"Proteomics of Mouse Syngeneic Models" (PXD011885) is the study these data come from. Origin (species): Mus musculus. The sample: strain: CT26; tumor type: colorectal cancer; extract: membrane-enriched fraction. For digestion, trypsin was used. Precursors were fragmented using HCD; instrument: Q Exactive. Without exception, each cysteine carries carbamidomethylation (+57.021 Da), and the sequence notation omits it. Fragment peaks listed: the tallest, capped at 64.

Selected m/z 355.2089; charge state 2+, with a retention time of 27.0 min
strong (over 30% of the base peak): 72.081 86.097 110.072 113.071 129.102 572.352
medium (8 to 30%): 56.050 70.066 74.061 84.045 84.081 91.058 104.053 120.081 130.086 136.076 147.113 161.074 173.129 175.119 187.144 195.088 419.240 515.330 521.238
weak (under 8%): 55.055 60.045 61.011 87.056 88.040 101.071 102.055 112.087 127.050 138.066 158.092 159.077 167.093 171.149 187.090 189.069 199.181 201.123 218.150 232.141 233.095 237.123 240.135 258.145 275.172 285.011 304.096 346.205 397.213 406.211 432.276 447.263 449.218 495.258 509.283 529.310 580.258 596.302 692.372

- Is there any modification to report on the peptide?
  Nope.

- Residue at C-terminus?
  The residue is arginine (R).

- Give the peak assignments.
  y1 = 175.12, y2 = 232.14, y5 = 515.33, y6 = 572.35, b2 = 195.09, y1-NH3 = 158.09, a2 = 167.09, parent-H2O 2+ = 346.21, L/I immonium = 86.10, H immonium = 110.07, R-NH3 immonium = 112.09

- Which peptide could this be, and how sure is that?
  HGGLLGR
Assignment confidence: 0.95

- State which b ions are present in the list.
  b2.

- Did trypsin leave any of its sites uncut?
  No.